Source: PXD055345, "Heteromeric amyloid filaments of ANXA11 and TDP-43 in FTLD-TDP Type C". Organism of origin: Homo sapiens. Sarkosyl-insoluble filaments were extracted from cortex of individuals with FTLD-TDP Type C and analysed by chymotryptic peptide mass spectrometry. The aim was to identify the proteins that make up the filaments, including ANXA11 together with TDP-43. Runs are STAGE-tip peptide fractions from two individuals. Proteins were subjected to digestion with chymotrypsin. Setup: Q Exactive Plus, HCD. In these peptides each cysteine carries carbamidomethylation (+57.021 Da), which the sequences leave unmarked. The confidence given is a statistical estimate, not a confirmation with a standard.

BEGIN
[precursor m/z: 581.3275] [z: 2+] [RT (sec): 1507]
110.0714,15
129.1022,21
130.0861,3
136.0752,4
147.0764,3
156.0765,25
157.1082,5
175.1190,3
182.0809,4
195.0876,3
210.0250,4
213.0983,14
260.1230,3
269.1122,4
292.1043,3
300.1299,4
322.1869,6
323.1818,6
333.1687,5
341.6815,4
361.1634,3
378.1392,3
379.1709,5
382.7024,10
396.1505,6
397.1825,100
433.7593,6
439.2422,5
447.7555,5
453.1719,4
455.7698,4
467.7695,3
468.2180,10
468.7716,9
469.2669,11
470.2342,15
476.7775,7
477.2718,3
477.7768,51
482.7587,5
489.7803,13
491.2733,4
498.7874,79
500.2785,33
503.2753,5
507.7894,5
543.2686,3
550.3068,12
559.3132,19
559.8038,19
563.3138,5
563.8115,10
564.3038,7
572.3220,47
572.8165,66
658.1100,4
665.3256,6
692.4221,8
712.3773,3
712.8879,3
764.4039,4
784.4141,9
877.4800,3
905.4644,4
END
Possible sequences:
1) RTPDTIRRF, probability 85%
Monoisotopic mass: 1160.6414 Da
Mass error: -0.9 ppm
Matched intensity: 31%
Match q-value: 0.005
What each peak is: y2 322.1869, y5 692.4221, y8++ 503.2753, b4 470.2342, b8++ 498.7874, b8-H2O++ 489.7803, precursor-H2O++ 572.3220, precursor-NH3++ 572.8165